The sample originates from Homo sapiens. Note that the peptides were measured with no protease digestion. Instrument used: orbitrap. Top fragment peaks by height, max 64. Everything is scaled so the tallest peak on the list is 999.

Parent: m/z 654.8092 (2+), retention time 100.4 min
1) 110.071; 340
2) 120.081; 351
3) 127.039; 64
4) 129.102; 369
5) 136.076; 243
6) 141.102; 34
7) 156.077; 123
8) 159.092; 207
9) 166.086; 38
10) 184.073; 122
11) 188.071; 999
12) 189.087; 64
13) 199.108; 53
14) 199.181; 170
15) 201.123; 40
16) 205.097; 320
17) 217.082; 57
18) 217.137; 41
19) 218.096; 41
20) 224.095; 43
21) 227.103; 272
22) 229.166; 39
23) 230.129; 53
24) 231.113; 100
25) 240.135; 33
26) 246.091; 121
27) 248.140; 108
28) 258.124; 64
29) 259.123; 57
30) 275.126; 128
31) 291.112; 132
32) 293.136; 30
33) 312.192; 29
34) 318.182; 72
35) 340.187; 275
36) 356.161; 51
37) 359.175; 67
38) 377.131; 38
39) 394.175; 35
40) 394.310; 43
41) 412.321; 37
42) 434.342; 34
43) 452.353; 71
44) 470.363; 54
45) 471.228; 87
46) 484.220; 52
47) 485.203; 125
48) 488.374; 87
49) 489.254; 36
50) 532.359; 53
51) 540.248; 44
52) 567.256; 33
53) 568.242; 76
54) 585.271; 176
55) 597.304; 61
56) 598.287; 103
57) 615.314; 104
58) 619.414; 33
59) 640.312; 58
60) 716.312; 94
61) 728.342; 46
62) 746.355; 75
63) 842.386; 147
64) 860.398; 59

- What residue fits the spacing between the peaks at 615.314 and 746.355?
  Observed 131.041, residue mass 131.040, matched to methionine (M).

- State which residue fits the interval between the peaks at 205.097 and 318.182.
  Difference 113.085, in line with leucine or isoleucine (L/I) (residue mass 113.084).

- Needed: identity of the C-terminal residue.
  Tryptophan (W)

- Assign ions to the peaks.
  {"205.097": "y1", "318.182": "y2", "615.314": "b5", "746.355": "b6", "860.398": "b7", "258.124": "b2-H2O", "356.161": "b3-NH3", "484.220": "b4-H2O", "485.203": "b4-NH3", "597.304": "b5-H2O", "598.287": "b5-NH3", "728.342": "b6-H2O", "842.386": "b7-H2O", "248.140": "a2", "340.187": "PEL internal", "359.175": "LMN internal", "377.131": "MNM internal", "471.228": "PELM internal", "585.271": "PELMN internal", "716.312": "PELMNM internal", "120.081": "F immonium", "159.092": "W immonium"}

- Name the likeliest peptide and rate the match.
  QFPELMNMLW
Confidence: 0.99
Close rivals: -

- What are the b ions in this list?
  b5, b6 and b7.

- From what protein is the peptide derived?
  Clathrin interactor 1 (CLINT1, Q14677), residues 56 to 65.